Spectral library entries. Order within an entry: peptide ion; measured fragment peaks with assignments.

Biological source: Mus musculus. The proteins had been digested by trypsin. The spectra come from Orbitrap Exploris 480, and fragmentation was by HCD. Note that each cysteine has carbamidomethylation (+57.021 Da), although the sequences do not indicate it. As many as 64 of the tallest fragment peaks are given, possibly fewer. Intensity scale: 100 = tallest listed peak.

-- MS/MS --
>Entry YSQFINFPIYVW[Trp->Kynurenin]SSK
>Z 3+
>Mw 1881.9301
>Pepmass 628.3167
mass       Abundance  annotation
--------------------------------
110.071    9
113.071    8
120.081    100        imm(F)
129.066    5
129.102    13         y1-18
130.065    7
130.086    7          y1-17
136.075    33         imm(Y)
143.118    6
147.113    9          y1
156.076    9
159.092    11         imm(W)
161.074    5
171.113    6
175.119    14
183.149    16         internal-PI-28
185.165    4
187.108    4
189.069    5
199.181    8
201.123    5
204.135    5
211.144    9          internal-PI
213.087    4
217.097    4
227.175    7
227.795    4
228.134    7          internal-IN
229.119    4
233.129    4
242.151    4
255.144    9
261.124    4
263.139    4          internal-YV
272.171    12
284.196    8
321.178    7          y3
363.168    4          internal-SQF
374.206    5          internal-PIY
375.207    6
379.158    6          b3
387.271    7
389.214    8
435.232    4
460.254    8
492.261    5          y8^2+
494.224    5          y4-17
502.299    11
511.252    9          y4
526.223    7          b4
532.288    51
553.298    5
610.320    8          y5
615.386    9
646.327    15
686.422    14
739.371    5
744.442    5
755.364    4          y6-18
757.468    5
773.381    21         y6
873.455    7
886.467    7          y7
983.521    12         y8
Conf.: fairly confident, 90%

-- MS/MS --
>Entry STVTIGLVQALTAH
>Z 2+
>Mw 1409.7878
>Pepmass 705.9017
mass       Abundance  annotation
--------------------------------
110.071    40         imm(H)
120.081    97
129.066    11
129.102    70
130.065    16
130.086    19
136.076    100
147.113    32
156.077    32         y1
159.092    93
169.133    10
171.077    14         b2-18
173.128    24
175.118    20
183.149    19
187.144    15
189.087    26         b2
197.128    13
199.107    11
201.123    32
211.143    13
215.139    18
227.105    20
227.806    11
229.118    11
240.134    22
242.150    16
243.133    12
244.164    11
258.107    10
260.197    19
270.145    26         b3-18
276.167    27
328.161    20         y3
332.109    11
340.188    16
343.138    19
361.148    11
371.187    40
387.191    10
389.193    11
411.222    10
441.245    11         y4
446.263    12
500.273    11
512.281    14         y5
593.298    11
621.242    11
623.333    12
630.389    10
646.380    17
715.328    10
734.328    21
739.412    15         y7
745.422    20
832.477    22
847.424    14
874.459    12
909.520    34         y9
915.420    10
944.471    56
961.482    18
979.548    28
1050.578   17
Conf.: confident, 99%

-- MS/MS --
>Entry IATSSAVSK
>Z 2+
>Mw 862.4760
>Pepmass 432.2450
mass       Abundance  annotation
--------------------------------
110.071    52
112.087    16
113.071    9
115.087    17
120.081    11
129.066    16
129.102    100        y1-18
130.086    39         y1-17
136.075    55
141.066    14
143.118    27
147.113    77         y1
155.081    15
156.076    9
157.133    94         a2
158.092    33
171.113    11
172.072    23
173.077    12
173.093    12
175.119    61
185.128    69         b2
186.087    19
187.109    13
204.134    10
230.150    12
234.145    40         y2
235.143    8
239.114    12
240.136    11         internal-SAV-18
244.167    9
245.124    18
248.160    45
257.126    16
258.108    8
258.146    13         internal-SAV
260.196    10
261.200    13
262.139    11
329.145    20
333.213    21         y3
345.175    11         internal-SSAV
347.157    17         internal-ATSS
363.187    14
366.699    14         y8-18^2+
369.622    18
394.181    9
397.229    14
400.182    10
404.253    13         y4
414.269    12
415.238    18
428.213    9
491.280    25         y5
499.249    12
578.315    29         y6
588.307    8
606.322    12
677.357    11
679.361    100        y7
689.350    8
695.308    13
732.386    30         y8-18
750.397    74         y8
Conf.: confident, 99%

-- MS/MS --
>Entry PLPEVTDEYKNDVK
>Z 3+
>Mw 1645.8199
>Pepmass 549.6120
mass       Abundance  annotation
--------------------------------
110.071    56
120.080    27
129.066    10
129.102    88         y1-18
130.086    25         y1-17
136.076    59         imm(Y)
147.113    53         y1
158.092    9
173.055    7
175.119    31
183.112    12
183.149    100        a2
199.108    33
199.180    16
201.123    39
211.144    23         b2
217.080    8
223.152    7
226.153    8
227.102    63
227.804    7
229.117    7
246.181    31         y2
247.109    7
251.150    10
272.170    8
326.167    12
454.302    36
475.250    11         y4
481.242    7
491.250    8
492.262    7
501.757    14
539.750    7
540.256    14
542.241    7          internal-PEVTD
545.279    11
555.356    8
563.271    7
595.272    8
596.257    13
603.337    9          y5
645.337    29
670.322    10         y11^2+
711.335    13
718.846    14         y12^2+
719.358    11
723.359    7
752.441    7
766.414    9          y6
824.415    9
838.414    10
866.342    9
867.422    8
870.484    14
895.448    11         y7
914.505    10
965.413    9
1002.497   8
1010.477   12         y8
1014.498   7
1111.516   21         y9
1191.508   12
1210.597   13         y10
Conf.: confident, 99%